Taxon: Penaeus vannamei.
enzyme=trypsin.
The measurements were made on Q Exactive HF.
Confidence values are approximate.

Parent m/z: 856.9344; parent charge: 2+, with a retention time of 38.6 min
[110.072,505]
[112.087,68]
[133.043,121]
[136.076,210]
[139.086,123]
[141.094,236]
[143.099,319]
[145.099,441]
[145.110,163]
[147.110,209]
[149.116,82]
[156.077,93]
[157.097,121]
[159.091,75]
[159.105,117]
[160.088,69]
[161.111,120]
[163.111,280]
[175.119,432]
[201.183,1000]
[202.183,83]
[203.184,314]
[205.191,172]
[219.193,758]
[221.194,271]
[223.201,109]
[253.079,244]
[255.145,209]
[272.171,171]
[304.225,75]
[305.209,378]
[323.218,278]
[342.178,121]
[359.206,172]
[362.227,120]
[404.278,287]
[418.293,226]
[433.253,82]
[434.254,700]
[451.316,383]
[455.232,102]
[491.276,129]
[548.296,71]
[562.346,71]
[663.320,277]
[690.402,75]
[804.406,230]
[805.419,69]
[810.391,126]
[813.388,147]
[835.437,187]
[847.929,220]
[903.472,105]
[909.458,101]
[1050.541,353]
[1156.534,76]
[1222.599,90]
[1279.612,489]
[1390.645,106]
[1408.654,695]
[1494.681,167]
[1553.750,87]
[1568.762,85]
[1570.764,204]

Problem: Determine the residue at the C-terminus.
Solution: R, arginine.

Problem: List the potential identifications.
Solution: [+304.2054]-EGGDFVSC[+57.0215]VVSPR
Probability correct: 99%

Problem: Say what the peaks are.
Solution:
112.087	imm(R-NH3)
133.043	imm(C(cam))
175.119	y1+
255.145	y2-NH3+
272.171	y2+
342.178	y3-NH3+
359.206	y3+
434.254	b1+
491.276	b2+
548.296	b3+
663.320	b4+
804.406	y7+
810.391	b5+
847.929	precursor-H2O++
903.472	y8+
909.458	b6+
1050.541	y9+
1156.534	b8+
1222.599	y11+
1279.612	y12+

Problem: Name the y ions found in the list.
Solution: y1, y2, y3, y7, y8, y9, y11 and y12.